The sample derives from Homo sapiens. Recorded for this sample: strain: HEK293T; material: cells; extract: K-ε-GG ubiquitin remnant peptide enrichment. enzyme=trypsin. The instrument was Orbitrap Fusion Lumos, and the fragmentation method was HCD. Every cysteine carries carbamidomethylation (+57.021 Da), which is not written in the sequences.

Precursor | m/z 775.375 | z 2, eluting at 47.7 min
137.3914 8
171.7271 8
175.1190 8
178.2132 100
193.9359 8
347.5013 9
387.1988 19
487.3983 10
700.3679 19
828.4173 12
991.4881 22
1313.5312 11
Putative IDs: {"VGCK[+114.0429]YQAEIPDR": "probable"}
Share of listed intensity explained: 34%
Source protein: Metastasis-associated protein MTA2 (MTA2, O94776)
Precursor neutral mass: 1548.735 Da
Residues the ladder does not order: V1-K4, A7-I9, P10-D11
What each peak is:
mz,ion
175.1190,y1
387.1988,y3
700.3679,y6
828.4173,y7
991.4881,y8